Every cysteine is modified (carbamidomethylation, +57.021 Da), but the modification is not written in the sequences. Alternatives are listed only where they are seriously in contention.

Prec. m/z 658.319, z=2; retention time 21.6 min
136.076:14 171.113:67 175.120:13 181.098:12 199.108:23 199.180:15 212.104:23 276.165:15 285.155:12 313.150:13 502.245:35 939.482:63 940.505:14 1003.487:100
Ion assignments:
y1 +R: 175.12
y8: 1003.49
y8 2+: 502.25
b3 +GGP: 212.10
b4 +T: 313.15
a4: 285.16
internal PT-CO: 171.11
internal PT-H2O: 181.10
internal PT: 199.11
Potential peptides:
1. GGPTPDQVEIM(ox)R (confidence 90%)
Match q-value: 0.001
Species: Caulobacter vibrioides

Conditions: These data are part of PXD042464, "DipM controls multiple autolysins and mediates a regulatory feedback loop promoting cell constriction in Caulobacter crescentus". The sample analysed here came from Caulobacter vibrioides. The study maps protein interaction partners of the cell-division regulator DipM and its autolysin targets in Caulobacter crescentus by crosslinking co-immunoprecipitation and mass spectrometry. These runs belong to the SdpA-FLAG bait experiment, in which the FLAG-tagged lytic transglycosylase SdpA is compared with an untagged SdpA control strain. Recorded for this sample: strain: NA1000 derivative; material: cells; extract: anti-FLAG co-immunoprecipitation after formaldehyde crosslinking. Proteolysis: trypsin. The mass spectrometer used was Q Exactive Plus, with HCD as the fragmentation method.